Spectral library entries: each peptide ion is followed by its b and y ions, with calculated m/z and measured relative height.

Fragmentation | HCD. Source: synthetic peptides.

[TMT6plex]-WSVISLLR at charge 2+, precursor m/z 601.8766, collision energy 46
  175.1190(100) (y1+)
  288.2030(9) (y2+)
  401.2871(5) (y3+)
  416.2495(38) (b1+)
  488.3191(9) (y4+)
  503.2816(64) (b2+)
  601.4032(6) (y5+)
  602.3500(69) (b3+)
  700.4716(6) (y6+)
  715.4340(34) (b4+)
  787.5036(16) (y7+)
  802.4661(33) (b5+)
  915.5501(2) (b6+)

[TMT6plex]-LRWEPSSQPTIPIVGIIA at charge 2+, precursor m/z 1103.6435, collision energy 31
  203.1390(10) (y2+)
  343.2543(1) (b1+)
  472.3130(4) (y5+)
  499.3554(2) (b2+)
  655.8564(4) (b9++)
  682.4498(20) (y7+)
  685.4347(1) (b3+)
  706.3802(47) (b10++)
  762.9222(100) (b11++)
  811.4486(19) (b12++)
  814.4773(13) (b4+)
  867.9907(36) (b13++)
  917.5248(26) (b14++)
  946.0356(67) (b15++)
  993.6343(2) (y10+)
  998.5621(1) (b6+)
  1002.5776(29) (b16++)
  1059.1196(9) (b17++)
  1085.5941(2) (b7+)
  1213.6527(17) (b8+)
  1411.7532(5) (b10+)
  1524.8372(31) (b11+)
  1734.9740(2) (b13+)

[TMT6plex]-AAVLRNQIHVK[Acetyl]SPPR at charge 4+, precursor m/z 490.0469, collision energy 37
  175.1190(16) (y1+)
  185.1159(3) (y3++)
  272.1717(6) (y2+)
  301.2073(5) (b1+)
  313.6847(6) (y5++)
  363.2189(10) (y6++)
  369.2245(32) (y3+)
  370.7527(5) (b5++)
  372.2444(15) (b2+)
  411.5857(14) (b9+++)
  427.7741(7) (b6++)
  431.7483(10) (y7++)
  456.2565(74) (y4+)
  471.3128(16) (b3+)
  491.8034(85) (b7++)
  501.3103(9) (b11+++)
  530.3210(11) (b12+++)
  548.3455(100) (b8++)
  584.3969(3) (b4+)
  595.0228(2) (b14+++)
  609.3411(4) (y10++)
  616.8749(82) (b9++)
  626.3621(71) (y5+)
  666.4091(12) (b10++)
  725.4304(32) (y6+)
  751.4619(2) (b11++)
  862.4894(7) (y7+)
  982.5995(2) (b7+)
  1095.6836(5) (b8+)

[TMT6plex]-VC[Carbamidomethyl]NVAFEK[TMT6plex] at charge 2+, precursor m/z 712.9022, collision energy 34
  329.2386(79) (b1+)
  376.2757(72) (y1+)
  489.2693(29) (b2+)
  505.3183(38) (y2+)
  603.3122(58) (b3+)
  652.3867(57) (y3+)
  702.3806(72) (b4+)
  723.4238(100) (y4+)
  773.4177(60) (b5+)
  822.4922(26) (y5+)
  920.4861(32) (b6+)
  936.5352(25) (y6+)
  1049.5287(35) (b7+)
  1096.5658(70) (y7+)

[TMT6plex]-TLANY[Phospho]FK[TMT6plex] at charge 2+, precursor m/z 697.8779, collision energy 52
  331.2179(100) (b1+)
  376.2757(27) (y1+)
  444.3019(41) (b2+)
  515.3391(26) (b3+)
  523.3442(13) (y2+)
  629.3820(21) (b4+)
  766.3738(1) (y3+)
  951.4539(1) (y5+)